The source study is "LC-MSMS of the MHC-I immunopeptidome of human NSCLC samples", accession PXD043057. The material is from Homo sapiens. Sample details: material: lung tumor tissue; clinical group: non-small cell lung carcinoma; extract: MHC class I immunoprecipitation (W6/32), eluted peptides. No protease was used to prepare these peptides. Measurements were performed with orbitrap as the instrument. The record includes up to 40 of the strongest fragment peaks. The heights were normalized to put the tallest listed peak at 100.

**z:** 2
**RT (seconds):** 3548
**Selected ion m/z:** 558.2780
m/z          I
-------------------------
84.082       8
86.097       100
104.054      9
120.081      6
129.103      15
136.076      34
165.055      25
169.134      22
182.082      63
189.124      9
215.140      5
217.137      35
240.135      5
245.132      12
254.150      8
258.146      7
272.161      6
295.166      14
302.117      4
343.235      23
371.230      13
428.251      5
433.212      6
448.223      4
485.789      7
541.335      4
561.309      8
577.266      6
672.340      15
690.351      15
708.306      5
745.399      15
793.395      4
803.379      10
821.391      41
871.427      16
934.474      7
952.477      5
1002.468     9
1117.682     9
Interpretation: IMEKSTMLY
Posterior probability: 0.99
Mods: none | Intensity explained: 68% | Bonds covered: 5 of 8 | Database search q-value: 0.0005 | Protein match: PC4 and SFRS1-interacting protein (PSIP1, O75475) | Protein positions: 412-420 | Neutral mass: 1114.541 Da | Residues whose order the peaks leave open: E3-T6
Assigned peaks:
182.082: y1
295.166: y2
871.427: y7
1002.468: y8
245.132: b2
690.351: b6
821.391: b7
934.474: b8
672.340: b6-H2O
803.379: b7-H2O
217.137: a2
793.395: a7
240.135: internal EK-H2O
258.146: internal EK
433.212: internal STML
448.223: internal KSTM
84.082: imm(K-NH3)
86.097: imm(L/I)
104.054: imm(M)
136.076: imm(Y)